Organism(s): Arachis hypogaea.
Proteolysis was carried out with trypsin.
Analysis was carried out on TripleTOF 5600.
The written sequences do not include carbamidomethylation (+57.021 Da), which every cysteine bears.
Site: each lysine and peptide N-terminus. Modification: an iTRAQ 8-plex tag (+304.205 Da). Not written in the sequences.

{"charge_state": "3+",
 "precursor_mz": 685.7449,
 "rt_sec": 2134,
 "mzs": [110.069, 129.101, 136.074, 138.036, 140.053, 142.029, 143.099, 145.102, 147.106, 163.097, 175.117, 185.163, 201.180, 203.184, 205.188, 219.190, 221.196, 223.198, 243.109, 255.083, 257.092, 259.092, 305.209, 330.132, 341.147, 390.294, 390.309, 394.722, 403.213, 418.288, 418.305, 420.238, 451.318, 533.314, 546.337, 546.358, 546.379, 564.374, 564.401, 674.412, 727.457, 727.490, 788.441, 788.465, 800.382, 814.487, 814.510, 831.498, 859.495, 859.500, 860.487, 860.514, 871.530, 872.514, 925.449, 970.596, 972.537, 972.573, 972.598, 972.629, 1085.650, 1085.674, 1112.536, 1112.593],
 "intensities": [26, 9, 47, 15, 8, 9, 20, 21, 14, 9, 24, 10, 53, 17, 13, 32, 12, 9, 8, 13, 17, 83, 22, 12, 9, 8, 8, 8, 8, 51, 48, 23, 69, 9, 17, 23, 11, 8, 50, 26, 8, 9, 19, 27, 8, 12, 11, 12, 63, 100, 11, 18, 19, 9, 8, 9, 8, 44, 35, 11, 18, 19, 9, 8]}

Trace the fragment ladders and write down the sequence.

Precursor m/z = 685.7449, charge = 3+, neutral mass = 2054.213 Da.

The y series is read from the C-terminus and starts from water plus a proton (19.018):
y1 451.318: +432.300 = K(+304.21)
y2 564.401: +113.083 = L/I
y3 727.457: +163.056 = Y
y4 814.487: +87.030 = S
y 970.596: +156.109 = possibly R, or G + V
Delta (MH+ - last y): 1084.62 = an unread stretch

b series, read from the N-terminus, beginning at a proton (1.007):
b2 546.358: +545.351 = possibly L/I + Q, after taking off the terminal +304.21
b3 674.412: +128.054 = Q
b4 788.465: +114.053 = N
b5 859.495: +71.030 = A
b6 972.573: +113.078 = L/I
b7 1085.674: +113.101 = L/I

From these steps alone: <545.351>QNALL<156.109>SYLK. Each L may be isoleucine.

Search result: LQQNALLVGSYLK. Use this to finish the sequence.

- (itraq8)-LQ: calculated 545.348, observed 545.351
- VG: calculated 156.090, observed 156.109
Calculated mass 2054.235 Da; observed 2054.213 Da.

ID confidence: very strong, 99%
Matched peaks:
immonium Y 136.07
a1 390.31
y1 451.32
b2 546.36
y2 564.40
b3 674.41
y3 727.46
b4 788.47
y4 814.49
a5 831.50
b5 859.50
y5 871.53
y6 970.60
b6 972.57
b7 1085.67